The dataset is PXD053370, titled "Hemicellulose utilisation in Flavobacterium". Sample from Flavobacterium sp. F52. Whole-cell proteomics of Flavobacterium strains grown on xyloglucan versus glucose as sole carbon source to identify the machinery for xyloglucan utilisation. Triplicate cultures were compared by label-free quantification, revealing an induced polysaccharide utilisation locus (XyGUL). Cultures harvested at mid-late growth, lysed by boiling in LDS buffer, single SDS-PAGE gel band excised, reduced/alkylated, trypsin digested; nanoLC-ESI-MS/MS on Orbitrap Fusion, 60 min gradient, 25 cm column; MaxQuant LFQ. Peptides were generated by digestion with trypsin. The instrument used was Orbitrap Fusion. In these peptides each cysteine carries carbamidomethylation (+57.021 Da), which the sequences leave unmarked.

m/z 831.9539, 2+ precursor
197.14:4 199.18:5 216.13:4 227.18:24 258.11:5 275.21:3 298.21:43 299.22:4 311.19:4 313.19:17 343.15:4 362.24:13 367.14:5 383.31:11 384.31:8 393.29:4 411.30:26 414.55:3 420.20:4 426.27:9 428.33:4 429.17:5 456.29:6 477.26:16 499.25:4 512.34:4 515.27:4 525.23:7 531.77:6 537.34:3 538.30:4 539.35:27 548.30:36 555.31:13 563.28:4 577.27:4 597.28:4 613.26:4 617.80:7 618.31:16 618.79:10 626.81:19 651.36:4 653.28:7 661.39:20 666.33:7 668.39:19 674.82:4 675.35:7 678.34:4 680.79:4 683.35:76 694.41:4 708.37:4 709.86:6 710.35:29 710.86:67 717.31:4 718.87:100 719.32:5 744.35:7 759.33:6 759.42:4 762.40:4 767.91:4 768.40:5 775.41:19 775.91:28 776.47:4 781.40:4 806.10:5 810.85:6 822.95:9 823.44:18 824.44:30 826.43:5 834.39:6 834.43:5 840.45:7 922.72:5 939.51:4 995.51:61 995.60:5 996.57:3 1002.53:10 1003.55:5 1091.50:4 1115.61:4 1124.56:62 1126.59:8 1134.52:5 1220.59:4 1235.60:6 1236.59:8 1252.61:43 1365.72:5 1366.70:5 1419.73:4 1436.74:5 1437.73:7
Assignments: 199.18: a2+, 216.13: int SK, 227.18: b2+, 258.11: int QE, 275.21: y2+, 298.21: b3+, 313.19: int ALQ, 362.24: y3+, 393.29: b4-H2O+, 411.30: b4+, 426.27: int IALQ, 477.26: y4+, 539.35: b5+, 548.30: y5+, 617.80: y11-H2O++, 618.31: y11-NH3++, 626.81: y11++, 651.36: b6-NH3+, 661.39: y6+, 668.39: b6+, 683.35: y12++, 709.86: y13-H2O++, 710.35: y13-NH3++, 718.87: y13++, 775.41: y14++, 775.91: y14++ isotope, 822.95: parent-H2O++, 823.44: parent-NH3++, 824.44: y7+, 995.51: y9+, 1002.53: b9+, 1115.61: b10+, 1124.56: y10+, 1235.60: y11-NH3+, 1252.61: y11+, 1419.73: y13-NH3+, 1436.74: y13+
Proposed peptides:
* IIALQEGNYIADSKK (confidence 99%)
Chemical formula: C74H123N19O24 | Theoretical neutral mass: 1661.8988 Da | Error: -3.4 ppm | Matched intensity: 68% | Backbone bonds with an ion: 12 of 14 | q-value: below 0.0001 | Order taken from the database: G7-N8